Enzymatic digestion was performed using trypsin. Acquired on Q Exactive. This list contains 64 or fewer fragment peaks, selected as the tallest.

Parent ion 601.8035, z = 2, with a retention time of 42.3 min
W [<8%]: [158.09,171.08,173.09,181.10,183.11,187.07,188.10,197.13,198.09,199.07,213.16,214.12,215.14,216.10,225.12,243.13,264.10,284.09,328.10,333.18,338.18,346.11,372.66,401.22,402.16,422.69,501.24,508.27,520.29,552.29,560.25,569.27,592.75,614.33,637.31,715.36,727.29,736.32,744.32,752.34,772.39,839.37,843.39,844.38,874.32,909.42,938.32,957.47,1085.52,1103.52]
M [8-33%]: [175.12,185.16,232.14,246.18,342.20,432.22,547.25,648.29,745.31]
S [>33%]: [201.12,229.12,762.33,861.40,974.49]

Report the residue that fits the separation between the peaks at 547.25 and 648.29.
Observed difference: 101.04. Matching residue: threonine (T). Residue mass: 101.05.

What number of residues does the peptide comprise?
11 amino acid residues.

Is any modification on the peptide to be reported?
No modification to report.

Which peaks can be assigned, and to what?
ion	m/z
y1 +R	175.12
y2 +G	232.14
y4 +AE	432.22
y5 +D	547.25
y6 +T	648.29
y7 +N	762.33
y8 +V	861.40
y9 +I	974.49
y10 +E	1103.52
b2 +VE	229.12
b3 +I	342.20
y1-NH3	158.09
y7-H2O	744.32
y7-NH3	745.31
y7-H2O 2+	372.66
y8-H2O	843.39
y8-NH3	844.38
y8-NH3 2+	422.69
y9-NH3	957.47
y10-H2O	1085.52
a2	201.12
internal IV-CO	185.16
internal DA	187.07
internal NT-CO	188.10
internal NT-H2O	198.09
internal IV	213.16
internal VN	214.12
internal EI-CO	215.14
internal NT	216.10
internal EI-H2O	225.12
internal EI	243.13
internal NTDA	402.16

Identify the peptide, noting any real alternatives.
VEIVNTDAEGR
Certainty: almost certain, 99%
Other candidates: none

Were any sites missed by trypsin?
None were missed.

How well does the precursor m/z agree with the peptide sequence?
Taking 601.8042 as the calculated m/z, the error equals -1.2 ppm.

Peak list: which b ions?
b2 and b3.